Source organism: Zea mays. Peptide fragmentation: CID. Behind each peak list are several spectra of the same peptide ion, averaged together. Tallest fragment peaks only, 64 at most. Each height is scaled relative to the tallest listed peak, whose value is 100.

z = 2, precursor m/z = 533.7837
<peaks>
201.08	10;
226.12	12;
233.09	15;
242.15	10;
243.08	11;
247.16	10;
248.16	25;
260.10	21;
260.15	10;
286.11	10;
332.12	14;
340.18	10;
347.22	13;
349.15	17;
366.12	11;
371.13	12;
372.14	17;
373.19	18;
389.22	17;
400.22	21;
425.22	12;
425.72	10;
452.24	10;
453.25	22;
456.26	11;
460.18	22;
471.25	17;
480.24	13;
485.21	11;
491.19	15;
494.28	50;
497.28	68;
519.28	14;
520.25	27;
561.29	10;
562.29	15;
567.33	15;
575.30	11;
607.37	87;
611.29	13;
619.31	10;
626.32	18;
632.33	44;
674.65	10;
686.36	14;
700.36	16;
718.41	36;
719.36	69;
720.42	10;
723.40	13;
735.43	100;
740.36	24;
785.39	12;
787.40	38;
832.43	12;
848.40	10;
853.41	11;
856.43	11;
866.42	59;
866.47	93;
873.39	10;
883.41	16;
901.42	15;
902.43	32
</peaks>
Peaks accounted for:
- 201.08: b2
- 248.16: y2
- 332.12: b3
- 347.22: y3
- 373.19: internal MQI
- 389.22: internal QIF
- 425.22: y7-17(2+)
- 425.72: y7-17(2+)+i
- 460.18: b4
- 494.28: y4
- 520.25: internal MQIF
- 607.37: y5
- 718.41: y6-17
- 735.43: y6
- 866.47: y7
- 902.43: b8-18
Proposed peptide: AEMQIFVTK
Chance of being right: 0.99
PTMs: none | Matched intensity: 40%